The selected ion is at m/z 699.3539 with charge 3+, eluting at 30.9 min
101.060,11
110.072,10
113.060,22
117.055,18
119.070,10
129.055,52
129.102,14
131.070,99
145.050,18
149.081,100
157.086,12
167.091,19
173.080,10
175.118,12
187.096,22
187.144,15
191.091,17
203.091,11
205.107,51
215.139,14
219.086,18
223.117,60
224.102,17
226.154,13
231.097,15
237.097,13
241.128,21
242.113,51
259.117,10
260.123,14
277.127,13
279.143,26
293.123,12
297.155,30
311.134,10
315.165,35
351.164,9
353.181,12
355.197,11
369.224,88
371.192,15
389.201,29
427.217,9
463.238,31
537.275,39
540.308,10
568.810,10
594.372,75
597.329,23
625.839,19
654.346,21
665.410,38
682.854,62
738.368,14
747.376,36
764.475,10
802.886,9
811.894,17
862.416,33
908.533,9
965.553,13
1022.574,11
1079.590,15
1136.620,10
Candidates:
  ASTLTEEGGGGGGGGGSVAPKPPR (confidence 99%)
PTMs: none; Matched intensity: 41%; Bond coverage: 18 of 23; From protein: Zinc finger protein 384 (ZNF384, Q8TF68); Protein positions: 169-192; Taxon: Homo sapiens; Measured neutral mass: 2095.040 Da; Stretches of unproven order: A1-T3, G16-S17, P20-K21
Fragment matches:
ion	m/z
y(1)	175.118
b(3)-H2O	242.113
b(3)	260.123
int GSVA	315.165
b(4)-H2O	355.197
y(3)	369.224
y(12)²⁺	540.308
y(13)²⁺	568.810
y(5)	594.372
y(14)²⁺	597.329
y(15)²⁺	625.839
y(16)²⁺	654.346
y(6)	665.410
y(17)²⁺	682.854
y(18)-H2O²⁺	738.368
y(18)²⁺	747.376
y(7)	764.475
y(19)-H2O²⁺	802.886
y(19)²⁺	811.894
y(20)²⁺	862.416
y(9)	908.533
y(10)	965.553
y(11)	1022.574
y(12)	1079.590
y(13)	1136.620

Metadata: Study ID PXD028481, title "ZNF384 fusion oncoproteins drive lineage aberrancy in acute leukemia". The analysed material came from Homo sapiens. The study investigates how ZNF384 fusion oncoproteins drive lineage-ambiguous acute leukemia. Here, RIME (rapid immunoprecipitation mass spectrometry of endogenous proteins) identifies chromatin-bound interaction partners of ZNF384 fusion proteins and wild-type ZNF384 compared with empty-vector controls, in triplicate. The digestion used trypsin. MS/MS on Q Exactive, fragmentation by HCD.